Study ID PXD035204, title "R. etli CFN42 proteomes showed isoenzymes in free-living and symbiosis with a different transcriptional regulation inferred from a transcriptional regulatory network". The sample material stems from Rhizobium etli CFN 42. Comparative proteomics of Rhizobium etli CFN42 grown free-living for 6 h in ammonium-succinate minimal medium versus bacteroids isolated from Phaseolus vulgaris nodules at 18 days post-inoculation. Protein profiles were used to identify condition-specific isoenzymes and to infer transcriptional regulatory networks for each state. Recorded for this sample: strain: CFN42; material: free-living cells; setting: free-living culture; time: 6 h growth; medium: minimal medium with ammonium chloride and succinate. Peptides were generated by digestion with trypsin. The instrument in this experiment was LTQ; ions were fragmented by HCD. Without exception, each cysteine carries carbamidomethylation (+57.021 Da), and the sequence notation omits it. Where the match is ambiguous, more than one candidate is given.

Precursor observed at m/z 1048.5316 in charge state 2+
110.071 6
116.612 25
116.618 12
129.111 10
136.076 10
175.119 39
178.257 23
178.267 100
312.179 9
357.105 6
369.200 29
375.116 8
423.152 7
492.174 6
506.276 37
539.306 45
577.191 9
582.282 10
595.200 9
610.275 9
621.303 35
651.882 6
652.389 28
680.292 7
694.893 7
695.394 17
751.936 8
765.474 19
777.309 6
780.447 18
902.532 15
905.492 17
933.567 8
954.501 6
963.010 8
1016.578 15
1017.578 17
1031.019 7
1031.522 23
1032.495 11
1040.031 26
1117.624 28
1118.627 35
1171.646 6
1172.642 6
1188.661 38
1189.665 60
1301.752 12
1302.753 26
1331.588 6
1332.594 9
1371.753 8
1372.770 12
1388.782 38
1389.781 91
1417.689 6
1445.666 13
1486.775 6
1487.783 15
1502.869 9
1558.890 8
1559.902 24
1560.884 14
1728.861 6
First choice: GDDSYGISLATNHLIGLGHR 99%
Mods: none | Chemical formula: C90H142N28O30 | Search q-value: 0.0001 | Protein: Probable transcriptional regulator protein, LacI family (RHE_CH03622, Q2K459) | Residues: 169-188 | Organism: Rhizobium etli | Precursor neutral mass: 2095.049 Da | Order not shown by the fragments: G1-S4, G16-L17
Annotation:
* 175.12 = y1 +R
* 312.18 = y2 +H
* 369.20 = y3 +G
* 539.31 = y5 +GL
* 652.39 = y6 +I
* 765.47 = y7 +L
* 902.53 = y8 +H
* 1016.58 = y9 +N
* 1117.62 = y10 +T
* 1188.66 = y11 +A
* 1301.75 = y12 +L
* 1388.78 = y13 +S
* 694.89 = y13²⁺
* 1558.89 = y15 +GI
* 375.12 = b4
* 595.20 = b6 +YG
* 1331.59 = b13
* 1171.65 = y11-NH3
* 1371.75 = y13-NH3
* 357.11 = b4-H2O
* 577.19 = b6-H2O
* 777.31 = b8-H2O
* 423.15 = internal-DSYG
* 110.07 = imm. H
* 136.08 = imm. Y
* 1017.58 = y9 iso1
* 1118.63 = y10 iso1
* 1172.64 = y11-NH3 iso1
* 1332.59 = b13 iso1